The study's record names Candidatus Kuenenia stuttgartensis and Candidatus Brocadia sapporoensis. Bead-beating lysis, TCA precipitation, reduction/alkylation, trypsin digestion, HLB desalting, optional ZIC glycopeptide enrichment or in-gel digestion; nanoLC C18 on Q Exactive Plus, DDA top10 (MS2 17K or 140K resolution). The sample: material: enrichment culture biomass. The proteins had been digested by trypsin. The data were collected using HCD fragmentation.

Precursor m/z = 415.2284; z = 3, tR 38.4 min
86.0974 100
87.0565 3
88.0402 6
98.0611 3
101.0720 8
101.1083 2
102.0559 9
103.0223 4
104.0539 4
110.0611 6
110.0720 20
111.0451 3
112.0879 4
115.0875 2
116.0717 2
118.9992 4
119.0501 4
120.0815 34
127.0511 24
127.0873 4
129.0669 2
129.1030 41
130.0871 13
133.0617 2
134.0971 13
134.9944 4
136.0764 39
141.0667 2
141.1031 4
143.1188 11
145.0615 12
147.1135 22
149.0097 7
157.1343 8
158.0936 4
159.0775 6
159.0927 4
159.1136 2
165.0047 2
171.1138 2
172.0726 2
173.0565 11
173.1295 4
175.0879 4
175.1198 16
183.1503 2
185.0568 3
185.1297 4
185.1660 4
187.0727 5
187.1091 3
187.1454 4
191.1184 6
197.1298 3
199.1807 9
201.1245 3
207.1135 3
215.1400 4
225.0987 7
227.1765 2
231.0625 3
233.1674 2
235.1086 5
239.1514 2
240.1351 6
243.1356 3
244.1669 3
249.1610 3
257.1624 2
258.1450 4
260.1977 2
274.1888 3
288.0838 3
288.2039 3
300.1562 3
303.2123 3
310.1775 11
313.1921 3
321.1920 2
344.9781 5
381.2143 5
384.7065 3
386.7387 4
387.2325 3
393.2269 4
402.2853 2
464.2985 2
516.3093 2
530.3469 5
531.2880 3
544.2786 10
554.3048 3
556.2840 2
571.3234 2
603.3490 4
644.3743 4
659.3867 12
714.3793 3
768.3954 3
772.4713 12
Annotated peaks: imm(L/I) at 86.0974; imm(D) at 88.0402; imm(Q) at 101.0720; imm(K) at 101.1083; imm(E) at 102.0559; imm(R-NH3) at 112.0879; y1-H2O at 129.1030; y1-NH3 at 130.0871; a2 at 145.0615; y1 at 147.1135; b2 at 173.0565; y4-NH3++ at 257.1624; b3 at 288.0838; int(DAI) at 300.1562; y2 at 303.2123; y5-H2O++ at 321.1920; y6++ at 386.7387; y3 at 402.2853; y4 at 530.3469; y5 at 659.3867; y6 at 772.4713
Proposed peptides: {"GDDAILEQVRK": "99%"}
Chemical formula: C52H90N16O19
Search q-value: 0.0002